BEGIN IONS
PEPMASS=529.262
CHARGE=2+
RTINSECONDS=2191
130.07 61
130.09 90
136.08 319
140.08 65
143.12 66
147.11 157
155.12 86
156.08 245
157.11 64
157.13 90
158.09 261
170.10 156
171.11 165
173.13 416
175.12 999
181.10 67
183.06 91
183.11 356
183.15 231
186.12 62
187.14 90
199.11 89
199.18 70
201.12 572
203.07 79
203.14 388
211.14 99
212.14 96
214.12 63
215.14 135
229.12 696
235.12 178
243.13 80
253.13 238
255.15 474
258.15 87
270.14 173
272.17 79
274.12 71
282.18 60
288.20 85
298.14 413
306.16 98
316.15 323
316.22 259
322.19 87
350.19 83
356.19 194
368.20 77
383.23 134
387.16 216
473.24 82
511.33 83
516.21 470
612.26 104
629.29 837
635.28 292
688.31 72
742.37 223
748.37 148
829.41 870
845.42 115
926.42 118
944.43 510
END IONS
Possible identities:
  IDSLLEN(-17.03)DR: 75%
  something unlisted: 25%
Precursor neutral mass: 1056.509 Da
Assignments:
y1-H2O	157.11
y1-NH3	158.09
y1	175.12
a2	201.12
int DS	203.07
int LE-CO	215.14
b2	229.12
int LE	243.13
b3-H2O	298.14
b3	316.15
y3	387.16
y4	516.21
y5-NH3	612.26
y5	629.29
y6	742.37
y7	829.41
y8-H2O	926.42
y8	944.43

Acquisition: Sample organism: Equus caballus. The sample: material: synovial fluid; health: healthy; collection: post mortem, abattoir; extract: ProteoMiner low-abundance protein enrichment, on-bead tryptic digest. Protease: trypsin. Mass spectrometer used: Q Exactive.